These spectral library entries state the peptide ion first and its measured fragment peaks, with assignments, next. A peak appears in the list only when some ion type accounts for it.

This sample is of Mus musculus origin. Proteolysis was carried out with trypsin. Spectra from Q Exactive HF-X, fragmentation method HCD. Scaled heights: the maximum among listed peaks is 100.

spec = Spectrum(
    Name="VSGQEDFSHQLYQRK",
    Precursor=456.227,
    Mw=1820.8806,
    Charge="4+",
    mz=[129.102,136.076,145.061,147.113,159.113,186.088,187.108,431.270,466.240,486.773,521.779,530.289,594.335,603.823,652.817,661.337,707.419,716.854,725.858,781.376,818.401,835.479,972.533],
    rel=[39.8,33.7,27.8,23.6,37.1,33.1,30.2,20.3,17.5,38.0,15.4,43.1,44.9,55.1,20.4,69.1,49.3,42.1,100.0,53.5,15.6,48.9,15.3],
    ann=["y1-H2O","Y immonium","int. SG","y1","a2","int. GQ","b2","y3","int. SHQL","y7²⁺","y8-NH3²⁺","y8²⁺","y4","y9²⁺","y10-NH3²⁺","y10²⁺","y5","y11-H2O²⁺","y11²⁺","y12-NH3²⁺","y13²⁺","y6","y7"]
)
Match confidence: 0.99

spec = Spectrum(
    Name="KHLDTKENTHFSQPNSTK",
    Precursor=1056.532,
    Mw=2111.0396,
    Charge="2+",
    mz=[266.163,335.195,361.237,379.247,494.271,546.290,595.324,657.325,723.418,761.379,908.444,923.939,966.494,974.970,983.468,983.975,992.494,1045.510,1047.519,1048.020,1067.551,1204.614,1260.589,1351.682,1389.641,1517.755,1549.740,1566.762,1618.801,1733.804,1846.901,1847.878],
    rel=[8.8,11.1,10.0,16.8,27.0,100.0,11.8,9.9,10.5,26.8,27.7,21.5,12.8,8.7,11.8,18.4,52.3,15.5,50.4,78.3,10.0,13.9,9.8,18.3,14.1,10.8,12.2,44.0,25.9,14.5,13.3,15.0],
    ann=["b2","y3","b3-H2O","b3","b4","y5","b5","y6-NH3","b6","y7","y8","y16²⁺","b8","b17-NH3²⁺","b17²⁺","y17-NH3²⁺","y17²⁺","y9","prec-H2O²⁺","prec-NH3²⁺","b9","b10","y11","b11","y12","y13","b13-NH3","b13","y14","y15","y16","b16-NH3"]
)
Match confidence: 0.99

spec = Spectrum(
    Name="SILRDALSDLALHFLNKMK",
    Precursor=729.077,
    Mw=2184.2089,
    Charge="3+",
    mz=[201.123,243.145,251.150,278.154,459.256,486.262,633.374,656.356,703.391,723.404,776.923,780.444,833.457,890.481,917.501,971.516,1011.041,1084.591,1155.639,1240.718,1268.726],
    rel=[15.5,13.1,17.3,20.1,35.6,16.3,17.4,12.6,20.1,19.6,23.3,54.9,14.2,13.8,41.6,100.0,26.1,18.8,47.9,14.3,48.3],
    ann=["b2","int. NK","int. LH","y2","y7²⁺","b9²⁺","y5","y11-H2O²⁺","b13²⁺","prec-NH3³⁺","b14²⁺","y6","b15²⁺","b16²⁺","y7","b9","b18-H2O²⁺","b10","b11","a12","b12"]
)
Match confidence: 0.99

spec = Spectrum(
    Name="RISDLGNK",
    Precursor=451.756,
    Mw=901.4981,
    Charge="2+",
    mz=[84.081,86.097,87.056,112.087,129.102,130.086,147.113,261.155,264.639,431.261,443.239,472.252,585.337,642.350],
    rel=[36.5,26.2,9.5,9.9,100.0,28.7,41.2,9.9,24.6,19.8,23.5,54.2,10.6,15.6],
    ann=["K-NH3 immonium","L/I immonium","N immonium","R-NH3 immonium","y1-H2O","y1-NH3","y1","y2","y5-H2O²⁺","y4","prec-NH3²⁺","b4","b5","b6"]
)
Match confidence: 0.99

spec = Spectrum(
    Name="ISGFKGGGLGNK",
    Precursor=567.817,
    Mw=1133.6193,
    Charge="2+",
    mz=[84.081,86.097,120.081,129.102,130.086,147.112,173.128,186.124,201.123,240.134,258.143,365.713,467.758,511.276,602.322,704.362,730.413,934.513,1021.535],
    rel=[51.2,45.2,11.5,100.0,16.4,26.7,14.9,9.0,13.9,10.0,4.8,6.2,8.2,39.1,23.0,5.5,10.6,5.9,5.4],
    ann=["K-NH3 immonium","L/I immonium","F immonium","y1-H2O","y1-NH3","y1","a2","int. KG","b2","b3-H2O","b3","y8²⁺","y10²⁺","y11²⁺","y7","b8","y8","y10","y11"]
)
Match confidence: 0.99

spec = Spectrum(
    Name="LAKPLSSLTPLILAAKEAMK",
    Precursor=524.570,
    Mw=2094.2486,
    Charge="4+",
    mz=[147.113,157.133,173.129,183.149,185.128,199.181,200.139,201.123,211.144,227.175,294.181,298.177,312.191,324.227,349.190,395.575,431.246,487.789,544.332,592.857,643.381,677.363,679.414,697.421,748.401,861.486,974.568,1087.642,1184.716],
    rel=[21.5,15.1,13.3,88.6,16.2,18.0,15.1,14.7,93.4,16.0,16.1,13.2,16.7,43.3,14.8,34.5,13.7,21.8,16.7,96.1,22.5,41.6,26.0,59.2,89.2,100.0,65.5,15.3,25.0],
    ann=["y1","a2","int. LS-CO","int. PL-CO","b2","int. LI-CO","int. AK","int. LS","int. PL","int. LI","int. LTP-H2O","int. PLS","int. LTP","int. PLI","y3","y11³⁺","y8²⁺","y9²⁺","y10²⁺","y11²⁺","y12²⁺","y6","b7-H2O","b7","y7","y8","y9","y10","y11"]
)
Match confidence: 0.99